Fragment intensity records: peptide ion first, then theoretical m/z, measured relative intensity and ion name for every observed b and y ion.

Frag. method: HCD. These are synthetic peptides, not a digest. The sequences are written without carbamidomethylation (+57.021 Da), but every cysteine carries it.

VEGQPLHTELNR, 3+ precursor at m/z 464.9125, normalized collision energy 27
175.119 / 2 y(1)
229.118 / 38 b(2)
286.140 / 2 b(3)
289.162 / 1 y(2)
385.201 / 14 y(6)++
402.246 / 3 y(3)
414.198 / 2 b(4)
441.743 / 2 y(7)++
490.270 / 96 y(8)++
531.289 / 3 y(4)
554.299 / 1 y(9)++
582.810 / 100 y(10)++
632.336 / 11 y(5)
647.331 / 59 y(11)++
769.395 / 10 y(6)
882.479 / 2 y(7)
979.532 / 15 y(8)

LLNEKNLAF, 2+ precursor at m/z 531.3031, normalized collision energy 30
166.086 / 100 y(1)
227.175 / 47 b(2)
237.123 / 27 y(2)
341.218 / 9 b(3)
356.703 / 4 b(6)++
413.245 / 9 b(7)++
448.764 / 4 b(8)++
470.261 / 7 b(4)
474.761 / 2 y(8)++
592.345 / 14 y(5)
598.356 / 6 b(5)
712.399 / 30 b(6)
721.388 / 11 y(6)
825.483 / 31 b(7)
835.431 / 68 y(7)
896.520 / 27 b(8)
948.515 / 10 y(8)

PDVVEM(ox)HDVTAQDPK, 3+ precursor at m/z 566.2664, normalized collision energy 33
147.113 / 14 y(1)
213.087 / 37 b(2)
244.166 / 100 y(2)
312.155 / 18 b(3)
359.193 / 2 y(3)
411.224 / 4 b(4)
412.684 / 1 b(7)++
470.197 / 12 b(8)++
487.251 / 2 y(4)
505.749 / 4 y(9)++
519.732 / 3 b(9)++
540.266 / 4 b(5)
558.288 / 6 y(5)
570.255 / 3 b(10)++
579.266 / 3 y(10)++
605.774 / 1 b(11)++
643.788 / 3 y(11)++
659.336 / 9 y(6)
669.803 / 1 b(12)++
687.302 / 2 b(6)
693.322 / 5 y(12)++
727.317 / 7 b(13)++
742.856 / 5 y(13)++
758.404 / 6 y(7)
800.370 / 7 y(14)++
873.431 / 7 y(8)
939.388 / 2 b(8)
1010.490 / 4 y(9)
1038.456 / 2 b(9)